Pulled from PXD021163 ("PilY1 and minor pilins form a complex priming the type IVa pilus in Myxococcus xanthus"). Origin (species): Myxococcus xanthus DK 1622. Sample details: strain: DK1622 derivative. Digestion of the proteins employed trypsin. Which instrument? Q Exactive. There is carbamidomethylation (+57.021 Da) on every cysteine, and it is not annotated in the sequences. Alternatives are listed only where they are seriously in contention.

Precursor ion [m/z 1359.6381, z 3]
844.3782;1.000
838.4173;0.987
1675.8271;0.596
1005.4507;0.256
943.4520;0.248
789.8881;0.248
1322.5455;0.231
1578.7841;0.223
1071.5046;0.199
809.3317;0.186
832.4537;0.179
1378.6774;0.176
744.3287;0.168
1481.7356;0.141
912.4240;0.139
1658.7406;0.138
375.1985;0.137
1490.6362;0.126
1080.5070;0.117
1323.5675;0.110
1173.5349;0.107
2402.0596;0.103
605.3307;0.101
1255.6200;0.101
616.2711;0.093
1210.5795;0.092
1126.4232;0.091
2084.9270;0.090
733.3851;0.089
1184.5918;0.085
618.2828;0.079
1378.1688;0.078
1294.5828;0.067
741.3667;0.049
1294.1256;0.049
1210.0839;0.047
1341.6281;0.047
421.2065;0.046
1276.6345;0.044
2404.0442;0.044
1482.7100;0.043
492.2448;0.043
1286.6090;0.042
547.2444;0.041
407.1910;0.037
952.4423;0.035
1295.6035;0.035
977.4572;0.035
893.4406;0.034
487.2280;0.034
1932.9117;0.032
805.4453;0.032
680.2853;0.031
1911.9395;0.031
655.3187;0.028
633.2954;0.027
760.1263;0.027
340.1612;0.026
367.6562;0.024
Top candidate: EGMPPPDGSEEPVPAPAPQNFEQPPPEAIQVPEAGDAER
How sure: 90%
Lower-ranked matches: none
Calculated monoisotopic mass: 4075.8746 Da
Error: +4.4 ppm
Backbone bonds with an ion: 16 of 38
Species: Myxococcus xanthus
Annotated peaks: 340.1612 [int. PQN] | 375.1985 [y3] | 407.1910 [int. PPPD] | 421.2065 [int. PPPE] | 487.2280 [int. PQNF] | 492.2448 [int. PPPEA] | 547.2444 [y5] | 605.3307 [int. PPPEAI] | 616.2711 [int. PQNFE] | 618.2828 [y6] | 655.3187 [int. PAPQNF] | 741.3667 [y14^2+] | 744.3287 [int. PQNFEQ] | 789.8881 [y15^2+] | 838.4173 [y16^2+] | 844.3782 [y8] | 893.4406 [y17-H2O^2+] | 943.4520 [y9] | 1071.5046 [y10] | 1126.4232 [b11] | 1184.5918 [y11] | 1210.0839 [y22^2+] | 1210.5795 [y22^2+ isotope] | 1255.6200 [y12] | 1294.1256 [y24^2+] | 1322.5455 [b13] | 1378.1688 [y26^2+] | 1378.6774 [y26^2+ isotope] | 1481.7356 [y14] | 1490.6362 [b15] | 1578.7841 [y15] | 1658.7406 [b17] | 1675.8271 [y16] | 1932.9117 [y18] | 2402.0596 [b23]